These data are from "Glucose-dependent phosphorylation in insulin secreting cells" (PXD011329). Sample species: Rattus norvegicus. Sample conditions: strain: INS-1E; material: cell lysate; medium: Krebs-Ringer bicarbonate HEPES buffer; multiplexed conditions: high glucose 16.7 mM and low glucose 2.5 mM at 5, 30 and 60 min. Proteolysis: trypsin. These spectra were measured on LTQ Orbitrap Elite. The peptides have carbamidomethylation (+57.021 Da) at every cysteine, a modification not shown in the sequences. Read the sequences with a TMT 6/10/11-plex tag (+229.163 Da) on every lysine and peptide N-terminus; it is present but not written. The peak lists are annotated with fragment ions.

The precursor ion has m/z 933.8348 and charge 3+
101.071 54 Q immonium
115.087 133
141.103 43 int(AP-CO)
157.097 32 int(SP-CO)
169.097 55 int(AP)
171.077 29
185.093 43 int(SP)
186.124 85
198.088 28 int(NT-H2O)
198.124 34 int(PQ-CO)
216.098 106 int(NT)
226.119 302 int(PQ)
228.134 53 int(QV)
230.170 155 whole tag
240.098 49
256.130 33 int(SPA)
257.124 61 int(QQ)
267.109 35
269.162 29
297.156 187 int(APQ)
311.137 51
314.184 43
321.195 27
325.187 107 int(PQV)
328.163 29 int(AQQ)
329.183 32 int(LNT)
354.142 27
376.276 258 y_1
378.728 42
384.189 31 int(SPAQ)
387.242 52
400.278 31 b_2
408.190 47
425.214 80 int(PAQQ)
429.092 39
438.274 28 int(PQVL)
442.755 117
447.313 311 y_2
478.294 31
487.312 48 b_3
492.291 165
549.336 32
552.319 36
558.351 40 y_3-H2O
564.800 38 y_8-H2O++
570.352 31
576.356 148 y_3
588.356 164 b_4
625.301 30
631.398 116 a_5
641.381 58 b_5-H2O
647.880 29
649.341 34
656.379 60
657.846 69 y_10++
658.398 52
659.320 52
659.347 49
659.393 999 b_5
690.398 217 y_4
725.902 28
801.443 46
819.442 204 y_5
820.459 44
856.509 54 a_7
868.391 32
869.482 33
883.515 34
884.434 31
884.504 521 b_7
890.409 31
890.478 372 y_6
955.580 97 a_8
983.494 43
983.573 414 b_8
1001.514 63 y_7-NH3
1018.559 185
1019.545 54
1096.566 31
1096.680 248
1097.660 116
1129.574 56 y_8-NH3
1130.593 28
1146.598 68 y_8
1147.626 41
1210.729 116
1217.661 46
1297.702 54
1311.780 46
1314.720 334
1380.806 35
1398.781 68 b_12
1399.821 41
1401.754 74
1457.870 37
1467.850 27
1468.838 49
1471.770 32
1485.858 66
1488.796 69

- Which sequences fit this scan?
  LGSTAPQVLNTSSPAQQAENEAK
ID confidence: 99%

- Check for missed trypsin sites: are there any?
  Zero missed sites.

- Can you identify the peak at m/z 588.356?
  m/z 588.356, ion b_4, the first 4 residues (LGST), charge 1+.

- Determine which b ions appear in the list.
  b2, b3, b4, b5, b7, b8 and b12.